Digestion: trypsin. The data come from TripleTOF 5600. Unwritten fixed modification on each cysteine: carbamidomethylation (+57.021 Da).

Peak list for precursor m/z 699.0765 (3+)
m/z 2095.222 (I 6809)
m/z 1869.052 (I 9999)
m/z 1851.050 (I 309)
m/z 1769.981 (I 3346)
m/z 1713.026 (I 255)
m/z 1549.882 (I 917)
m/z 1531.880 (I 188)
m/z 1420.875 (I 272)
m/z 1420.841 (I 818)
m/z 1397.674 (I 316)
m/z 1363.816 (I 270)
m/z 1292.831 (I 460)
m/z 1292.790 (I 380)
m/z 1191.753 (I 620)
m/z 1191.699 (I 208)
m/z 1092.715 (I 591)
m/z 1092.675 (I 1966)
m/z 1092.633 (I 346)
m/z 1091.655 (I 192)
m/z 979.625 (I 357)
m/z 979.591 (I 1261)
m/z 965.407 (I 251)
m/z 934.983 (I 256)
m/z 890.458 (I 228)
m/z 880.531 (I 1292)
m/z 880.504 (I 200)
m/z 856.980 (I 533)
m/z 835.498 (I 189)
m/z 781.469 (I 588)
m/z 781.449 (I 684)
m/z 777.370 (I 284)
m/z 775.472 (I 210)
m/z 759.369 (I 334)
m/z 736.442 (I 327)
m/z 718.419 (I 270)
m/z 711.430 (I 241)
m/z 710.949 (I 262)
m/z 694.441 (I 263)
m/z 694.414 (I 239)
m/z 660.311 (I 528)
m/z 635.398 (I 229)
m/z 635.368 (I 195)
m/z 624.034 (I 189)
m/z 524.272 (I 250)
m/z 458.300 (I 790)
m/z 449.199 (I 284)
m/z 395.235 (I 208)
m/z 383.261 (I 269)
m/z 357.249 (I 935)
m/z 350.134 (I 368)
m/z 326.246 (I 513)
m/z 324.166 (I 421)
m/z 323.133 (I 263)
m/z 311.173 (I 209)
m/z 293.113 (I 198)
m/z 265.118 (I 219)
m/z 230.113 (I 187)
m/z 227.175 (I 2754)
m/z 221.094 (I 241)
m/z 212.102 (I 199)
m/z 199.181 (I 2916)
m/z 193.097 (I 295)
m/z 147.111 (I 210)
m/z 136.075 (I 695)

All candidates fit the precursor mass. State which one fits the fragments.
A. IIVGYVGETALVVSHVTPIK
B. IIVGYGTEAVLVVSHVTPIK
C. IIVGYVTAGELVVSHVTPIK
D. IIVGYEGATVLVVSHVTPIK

Answer: D
Per candidate, the matched b and y ions number 15 for A, 16 for B, 15 for C and 19 for D.

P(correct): 99%
Explained peaks: 1869.052: y18, 2095.222: p, 1769.981: y17, 199.181: a2, 227.175: b2, 1092.675: y10, 880.531: y8, 979.591: y9, 357.249: y3, 1549.882: y15, 1420.841: y14, 458.300: y4, 136.075: Imm-Y, 781.449: y7, 1191.753: y11, 856.980: y16++, 326.246: b3, 324.166: int(VSH), 1292.790: y12, 350.134: int(GYE), 1851.050: y18-H2O, 193.097: int(GY-CO), 449.199: int(VGYE), 1363.816: y13, 383.261: b4, 221.094: int(GY), 694.414: y6, 265.118: int(YE-CO), 147.111: y1, 212.102: int(GAT-H2O), 293.113: int(YE), 1531.880: y15-H2O, 230.113: int(GAT)